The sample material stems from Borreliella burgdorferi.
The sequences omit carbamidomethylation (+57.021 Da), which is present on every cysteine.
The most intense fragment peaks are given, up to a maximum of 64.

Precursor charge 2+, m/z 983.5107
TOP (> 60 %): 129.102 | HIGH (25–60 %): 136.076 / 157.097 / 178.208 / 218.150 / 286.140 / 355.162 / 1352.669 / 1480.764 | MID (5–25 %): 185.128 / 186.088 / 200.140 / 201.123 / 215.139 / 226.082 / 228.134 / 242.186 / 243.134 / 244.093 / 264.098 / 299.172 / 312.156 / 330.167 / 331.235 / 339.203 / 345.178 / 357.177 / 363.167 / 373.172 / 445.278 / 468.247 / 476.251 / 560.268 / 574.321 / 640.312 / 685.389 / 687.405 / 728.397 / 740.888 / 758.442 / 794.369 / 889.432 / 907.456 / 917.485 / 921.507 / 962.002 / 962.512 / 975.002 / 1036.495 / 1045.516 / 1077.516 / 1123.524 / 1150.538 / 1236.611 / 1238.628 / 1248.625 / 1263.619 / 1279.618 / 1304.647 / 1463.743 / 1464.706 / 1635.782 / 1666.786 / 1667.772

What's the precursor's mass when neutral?
1965.007 Da, the result of (m/z minus 1.00728) times 2.

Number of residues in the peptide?
The peptide has 17 residues.

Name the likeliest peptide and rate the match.
(ac)-LESIKDSTEYAIENLKA
Posterior probability: 0.90
Other contenders: nothing close

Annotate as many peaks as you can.
136.076 immonium Y
200.140 y2-H2O
201.123 y2-NH3
218.150 y2
312.156 ESI-H2O internal
330.167 ESI internal
331.235 y3
357.177 IEN internal
445.278 y4
574.321 y5
640.312 b11++
687.405 y6
758.442 y7
921.507 y8
975.002 p-NH3++
1045.516 b9
1238.628 y11
1279.618 b11
1463.743 y13-H2O
1635.782 b14

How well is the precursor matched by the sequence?
Theory gives m/z 983.5044; the error is then +6.4 ppm.

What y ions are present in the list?
y2, y3, y4, y5, y6, y7, y8 and y11.